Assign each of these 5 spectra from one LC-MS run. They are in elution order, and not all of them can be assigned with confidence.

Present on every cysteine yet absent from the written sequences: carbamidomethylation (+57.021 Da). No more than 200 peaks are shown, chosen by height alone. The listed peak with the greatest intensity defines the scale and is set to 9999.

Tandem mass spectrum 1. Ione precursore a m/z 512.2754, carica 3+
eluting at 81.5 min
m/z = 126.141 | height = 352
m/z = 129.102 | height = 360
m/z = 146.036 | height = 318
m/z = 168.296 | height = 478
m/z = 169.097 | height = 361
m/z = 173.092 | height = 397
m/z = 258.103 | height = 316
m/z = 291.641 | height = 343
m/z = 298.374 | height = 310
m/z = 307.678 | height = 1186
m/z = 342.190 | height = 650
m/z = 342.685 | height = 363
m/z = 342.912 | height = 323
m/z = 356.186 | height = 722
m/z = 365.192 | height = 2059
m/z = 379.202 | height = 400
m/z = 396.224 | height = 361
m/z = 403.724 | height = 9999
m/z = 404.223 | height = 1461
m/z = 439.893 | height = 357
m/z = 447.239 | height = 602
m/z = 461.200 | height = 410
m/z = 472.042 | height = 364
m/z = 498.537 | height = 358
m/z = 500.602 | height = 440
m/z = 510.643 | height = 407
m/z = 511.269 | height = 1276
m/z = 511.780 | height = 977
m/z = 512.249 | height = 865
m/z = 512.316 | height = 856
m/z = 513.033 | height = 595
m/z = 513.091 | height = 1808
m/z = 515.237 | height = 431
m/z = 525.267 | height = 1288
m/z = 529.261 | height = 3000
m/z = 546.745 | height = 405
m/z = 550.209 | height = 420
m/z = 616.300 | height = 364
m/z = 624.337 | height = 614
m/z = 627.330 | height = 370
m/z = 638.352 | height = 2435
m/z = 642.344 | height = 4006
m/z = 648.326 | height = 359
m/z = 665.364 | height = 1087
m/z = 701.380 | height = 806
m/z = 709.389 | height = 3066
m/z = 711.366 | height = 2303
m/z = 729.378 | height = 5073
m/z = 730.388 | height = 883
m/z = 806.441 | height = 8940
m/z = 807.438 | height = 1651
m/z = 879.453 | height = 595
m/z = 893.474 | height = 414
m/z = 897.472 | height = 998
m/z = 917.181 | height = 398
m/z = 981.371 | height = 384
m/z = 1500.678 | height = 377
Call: KGK(succ)DLSPAINYTK
Conf.: 90%
Alternative assignments: K(succ)GKDLSPAINYTK (confidence 10%)
Explained peaks, assuming the first: y4 (525.267); y5 (638.352); y6 (709.389); y7 (806.441); y7^2 (403.724); y8 (893.474); y8^2 (447.239); b4 (529.261); b5 (642.344); b6 (729.378); b6^2 (365.192); b8 (897.472); y1-H2O (129.102); b2-NH3 (169.097); b3-H2O (396.224); b5-H2O (624.337); b6-H2O (711.366); b6-H2O^2 (356.186); b8-H2O (879.453); a6 (701.380); y7^2+i (404.223); y7+i (807.438)

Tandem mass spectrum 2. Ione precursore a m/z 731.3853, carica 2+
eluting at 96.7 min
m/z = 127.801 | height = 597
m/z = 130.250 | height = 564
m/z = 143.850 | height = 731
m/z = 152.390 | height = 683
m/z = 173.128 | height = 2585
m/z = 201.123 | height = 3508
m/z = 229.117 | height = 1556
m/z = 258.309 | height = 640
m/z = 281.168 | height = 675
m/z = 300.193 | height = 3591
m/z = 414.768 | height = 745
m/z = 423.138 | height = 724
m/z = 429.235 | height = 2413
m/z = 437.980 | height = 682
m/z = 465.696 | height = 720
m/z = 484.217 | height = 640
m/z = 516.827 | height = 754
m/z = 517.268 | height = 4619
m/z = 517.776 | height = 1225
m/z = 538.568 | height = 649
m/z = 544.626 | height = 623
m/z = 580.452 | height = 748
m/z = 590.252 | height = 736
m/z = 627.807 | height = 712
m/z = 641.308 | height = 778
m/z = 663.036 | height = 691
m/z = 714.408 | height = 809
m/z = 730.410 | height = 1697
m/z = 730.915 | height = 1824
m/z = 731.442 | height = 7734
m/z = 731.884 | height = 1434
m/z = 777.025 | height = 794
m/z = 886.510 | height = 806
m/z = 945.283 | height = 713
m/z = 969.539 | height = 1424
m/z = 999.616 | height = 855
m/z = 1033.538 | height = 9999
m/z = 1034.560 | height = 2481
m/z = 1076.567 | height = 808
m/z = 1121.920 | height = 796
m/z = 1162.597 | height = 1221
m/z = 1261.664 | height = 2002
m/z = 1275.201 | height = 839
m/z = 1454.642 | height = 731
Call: SIVEPSGALSVAGM(ox)K
Conf.: 60%
Alternative assignments: another sequence or form (confidence 40%)
Explained peaks: y11 (1033.538); y11^2 (517.268); y12 (1162.597); y13 (1261.664); b2 (201.123); b3 (300.193); b4 (429.235); y11-CH4SO (969.539); a2 (173.128); internal VE (229.117)

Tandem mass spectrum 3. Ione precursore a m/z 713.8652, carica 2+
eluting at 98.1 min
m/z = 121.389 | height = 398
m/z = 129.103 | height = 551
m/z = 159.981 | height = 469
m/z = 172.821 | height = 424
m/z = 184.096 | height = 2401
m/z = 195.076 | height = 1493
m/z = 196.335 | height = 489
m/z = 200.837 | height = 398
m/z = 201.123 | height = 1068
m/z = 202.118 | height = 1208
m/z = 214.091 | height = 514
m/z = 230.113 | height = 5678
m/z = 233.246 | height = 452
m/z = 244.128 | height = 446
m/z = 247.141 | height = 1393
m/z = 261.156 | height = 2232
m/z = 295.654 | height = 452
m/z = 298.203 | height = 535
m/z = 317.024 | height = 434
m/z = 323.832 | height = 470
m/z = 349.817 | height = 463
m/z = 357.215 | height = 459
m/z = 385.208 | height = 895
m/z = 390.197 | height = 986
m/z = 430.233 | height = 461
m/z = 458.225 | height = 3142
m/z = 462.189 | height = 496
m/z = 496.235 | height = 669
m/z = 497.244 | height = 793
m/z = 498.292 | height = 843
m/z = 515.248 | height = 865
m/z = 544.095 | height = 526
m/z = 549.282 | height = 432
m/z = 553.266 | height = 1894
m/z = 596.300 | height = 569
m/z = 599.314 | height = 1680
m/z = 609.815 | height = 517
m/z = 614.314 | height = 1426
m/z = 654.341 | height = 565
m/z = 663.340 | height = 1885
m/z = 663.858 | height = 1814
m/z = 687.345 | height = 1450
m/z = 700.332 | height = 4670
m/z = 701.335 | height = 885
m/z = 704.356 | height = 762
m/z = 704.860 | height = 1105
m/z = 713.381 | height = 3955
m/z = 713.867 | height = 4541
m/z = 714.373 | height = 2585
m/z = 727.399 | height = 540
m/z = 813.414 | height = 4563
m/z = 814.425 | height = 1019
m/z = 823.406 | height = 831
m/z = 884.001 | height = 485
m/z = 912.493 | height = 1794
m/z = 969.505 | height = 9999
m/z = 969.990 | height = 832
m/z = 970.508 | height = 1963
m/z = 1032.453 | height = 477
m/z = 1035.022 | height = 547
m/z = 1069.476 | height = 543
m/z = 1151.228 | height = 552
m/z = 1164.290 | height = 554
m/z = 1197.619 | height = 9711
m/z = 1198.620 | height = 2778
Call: TQK(succ)GVIFYENK
Conf.: 99%
Explained peaks: y2 (261.156); y3 (390.197); y4 (553.266); y5 (700.332); y6 (813.414); y7 (912.493); y8 (969.505); y9 (1197.619); y9^2 (599.314); y10^2 (663.340); b2 (230.113); b3 (458.225); b4 (515.248); b5 (614.314); b6 (727.399); y1-H2O (129.103); y2-NH3 (244.128); y10-H2O^2 (654.341); b5-H2O (596.300); a2 (202.118); a3 (430.233); precursor-H2O^2 (704.860); precursor^2 (713.867); internal K(succ)GV (385.208); internal K(succ)GVI (498.292); y5+i (701.335); precursor^2+i (714.373); y6+i (814.425); y8+i (970.508); y9+i (1198.620)

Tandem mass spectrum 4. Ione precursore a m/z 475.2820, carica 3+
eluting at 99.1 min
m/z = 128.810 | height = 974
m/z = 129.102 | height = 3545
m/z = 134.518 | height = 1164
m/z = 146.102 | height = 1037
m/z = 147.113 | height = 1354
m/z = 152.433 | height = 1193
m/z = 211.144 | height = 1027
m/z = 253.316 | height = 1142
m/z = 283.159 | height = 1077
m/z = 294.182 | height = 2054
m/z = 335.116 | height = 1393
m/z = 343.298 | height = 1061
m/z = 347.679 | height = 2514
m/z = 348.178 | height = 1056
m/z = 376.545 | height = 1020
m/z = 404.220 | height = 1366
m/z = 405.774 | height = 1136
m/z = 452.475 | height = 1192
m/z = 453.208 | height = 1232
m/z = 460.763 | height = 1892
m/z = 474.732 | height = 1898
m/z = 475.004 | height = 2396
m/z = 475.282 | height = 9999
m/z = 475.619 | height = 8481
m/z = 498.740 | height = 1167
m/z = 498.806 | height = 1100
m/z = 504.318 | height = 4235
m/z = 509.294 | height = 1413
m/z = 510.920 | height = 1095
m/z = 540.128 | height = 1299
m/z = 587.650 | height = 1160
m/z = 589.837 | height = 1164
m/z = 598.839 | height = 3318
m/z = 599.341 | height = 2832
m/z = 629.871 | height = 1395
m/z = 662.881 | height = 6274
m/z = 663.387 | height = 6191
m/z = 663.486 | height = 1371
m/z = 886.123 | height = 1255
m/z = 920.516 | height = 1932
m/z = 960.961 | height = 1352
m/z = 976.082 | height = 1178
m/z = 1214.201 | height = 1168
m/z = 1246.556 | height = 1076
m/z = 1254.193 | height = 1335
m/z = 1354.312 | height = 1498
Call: VKEAHELIPLFK
Conf.: 99%
Explained peaks: y1 (147.113); y2 (294.182); y4 (504.318); y8^2 (498.806); y10^2 (598.839); y11^2 (662.881); b5^2 (283.159); b6^2 (347.679); b7^2 (404.220); b8 (920.516); b8^2 (460.763); b9^2 (509.294); y1-H2O (129.102); y10-H2O^2 (589.837); b2-NH3 (211.144); precursor^3 (475.282); b6^2+i (348.178); precursor^3+i (475.619); y10^2+i (599.341); y11^2+i (663.387)

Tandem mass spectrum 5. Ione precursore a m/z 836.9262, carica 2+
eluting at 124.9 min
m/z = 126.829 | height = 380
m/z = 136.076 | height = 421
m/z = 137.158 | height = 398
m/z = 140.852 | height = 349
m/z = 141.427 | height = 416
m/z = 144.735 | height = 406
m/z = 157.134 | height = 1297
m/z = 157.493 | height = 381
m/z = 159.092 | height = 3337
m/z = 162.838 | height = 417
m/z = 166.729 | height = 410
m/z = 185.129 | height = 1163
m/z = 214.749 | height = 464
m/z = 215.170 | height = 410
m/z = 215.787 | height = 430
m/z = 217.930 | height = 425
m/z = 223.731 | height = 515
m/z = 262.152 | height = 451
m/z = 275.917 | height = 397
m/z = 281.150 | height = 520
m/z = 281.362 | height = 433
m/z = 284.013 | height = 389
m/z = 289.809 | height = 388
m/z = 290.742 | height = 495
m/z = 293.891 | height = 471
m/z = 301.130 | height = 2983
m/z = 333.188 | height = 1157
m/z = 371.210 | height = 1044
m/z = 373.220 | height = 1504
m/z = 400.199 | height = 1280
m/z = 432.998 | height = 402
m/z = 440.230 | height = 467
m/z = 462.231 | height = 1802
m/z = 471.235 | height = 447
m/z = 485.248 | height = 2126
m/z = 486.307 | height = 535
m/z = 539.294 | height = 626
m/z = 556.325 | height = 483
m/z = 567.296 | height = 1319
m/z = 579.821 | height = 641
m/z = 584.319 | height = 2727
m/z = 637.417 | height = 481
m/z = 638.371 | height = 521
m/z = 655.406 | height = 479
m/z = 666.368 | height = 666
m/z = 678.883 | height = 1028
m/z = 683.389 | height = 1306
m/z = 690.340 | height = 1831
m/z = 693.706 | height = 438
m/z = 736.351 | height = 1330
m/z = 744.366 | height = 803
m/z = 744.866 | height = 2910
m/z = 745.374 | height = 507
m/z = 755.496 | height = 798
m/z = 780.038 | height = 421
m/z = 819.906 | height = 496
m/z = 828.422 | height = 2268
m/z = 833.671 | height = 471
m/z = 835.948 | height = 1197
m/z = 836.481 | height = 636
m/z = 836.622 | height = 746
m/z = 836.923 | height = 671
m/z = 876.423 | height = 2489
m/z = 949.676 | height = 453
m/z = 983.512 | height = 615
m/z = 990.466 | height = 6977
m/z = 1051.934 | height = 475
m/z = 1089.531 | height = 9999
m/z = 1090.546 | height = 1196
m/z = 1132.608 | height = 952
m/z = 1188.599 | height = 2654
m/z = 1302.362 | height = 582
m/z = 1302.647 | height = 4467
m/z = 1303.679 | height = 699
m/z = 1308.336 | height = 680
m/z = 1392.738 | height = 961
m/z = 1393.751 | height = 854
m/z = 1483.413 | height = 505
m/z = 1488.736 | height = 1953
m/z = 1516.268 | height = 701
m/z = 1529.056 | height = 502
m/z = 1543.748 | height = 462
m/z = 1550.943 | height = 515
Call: AIWNVVNWK(succ)EASR
Conf.: 99%
Explained peaks: y2 (262.152); y3 (333.188); y4 (462.231); y5 (690.340); y6 (876.423); y7 (990.466); y8 (1089.531); y9 (1188.599); y10 (1302.647); y11 (1488.736); y11^2 (744.866); b2 (185.129); b3 (371.210); b4 (485.248); b5 (584.319); b6 (683.389); b8 (983.512); y11-NH3^2 (736.351); b5-NH3 (567.296); b6-NH3 (666.368); a2 (157.134); a5 (556.325); precursor^2 (836.923); internal WN (301.130); internal WNV (400.199); W immonium (159.092); y11^2+i (745.374)

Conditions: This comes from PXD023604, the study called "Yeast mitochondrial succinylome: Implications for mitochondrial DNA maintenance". The sample derives from Saccharomyces cerevisiae. The sample: material: mitochondria (mitoplasts); genotype: wild type; extract: anti-succinyllysine enrichment. Protein cleavage by trypsin. Spectra were acquired by HCD fragmentation; the instrument was LTQ Orbitrap Elite.